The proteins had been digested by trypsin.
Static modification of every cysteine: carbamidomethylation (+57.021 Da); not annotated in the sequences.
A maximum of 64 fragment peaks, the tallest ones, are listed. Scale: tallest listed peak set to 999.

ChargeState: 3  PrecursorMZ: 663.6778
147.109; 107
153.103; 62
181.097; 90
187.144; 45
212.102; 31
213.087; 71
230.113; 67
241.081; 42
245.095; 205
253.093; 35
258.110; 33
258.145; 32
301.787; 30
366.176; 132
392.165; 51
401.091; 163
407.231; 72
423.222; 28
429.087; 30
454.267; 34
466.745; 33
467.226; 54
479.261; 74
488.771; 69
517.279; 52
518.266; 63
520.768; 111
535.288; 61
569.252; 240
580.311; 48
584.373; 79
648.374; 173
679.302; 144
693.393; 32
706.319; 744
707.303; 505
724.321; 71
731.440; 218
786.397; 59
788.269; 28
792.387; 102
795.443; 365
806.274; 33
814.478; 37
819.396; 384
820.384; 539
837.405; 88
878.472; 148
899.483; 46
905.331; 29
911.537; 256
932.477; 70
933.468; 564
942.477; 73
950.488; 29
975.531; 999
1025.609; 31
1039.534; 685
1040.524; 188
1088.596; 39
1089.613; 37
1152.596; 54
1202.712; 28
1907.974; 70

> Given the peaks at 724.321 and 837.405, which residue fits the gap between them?
The separation is 113.084, consistent with leucine or isoleucine (L/I) at residue mass 113.084.

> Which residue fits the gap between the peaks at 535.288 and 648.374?
The observed gap, 113.086, agrees with the residue mass of leucine or isoleucine (L/I), 113.084.

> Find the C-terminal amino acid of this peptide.
K, that is, lysine.

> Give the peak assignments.
407.231 (y3 +M[+15.9949]LK) | 535.288 (y4 +Q) | 648.374 (y5 +L) | 795.443 (y6 +F) | 942.477 (y7 +M[+15.9949]) | 1039.534 (y8 +P) | 1152.596 (y9 +L) | 258.110 (b2 +QE) | 724.321 (b6) | 837.405 (b7 +L) | 950.488 (b8 +L) | 517.279 (y4-18) | 518.266 (y4-17) | 584.373 (y5-64) | 731.440 (y6-64) | 975.531 (y8-64) | 241.081 (b2-17) | 569.252 (b5-18) | 706.319 (b6-18) | 707.303 (b6-17) | 819.396 (b7-18) | 820.384 (b7-17) | 932.477 (b8-18) | 933.468 (b8-17) | 466.745 (b8-18^2) | 230.113 (a2) | 245.095 (int(PM[+15.9949])) | 253.093 (int(DH)) | 366.176 (int(IDH)) | 392.165 (int(PM[+15.9949]F)) | 467.226 (int(TIDH)) | 479.261 (int(IDHL))

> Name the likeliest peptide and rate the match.
QETIDHLLPM[+15.9949]FLQM[+15.9949]LK
ID confidence: firm, 99%

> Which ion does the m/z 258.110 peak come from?
The annotation at m/z 258.110 is b2, which stands for the first 2 residues (QE), charge 1+.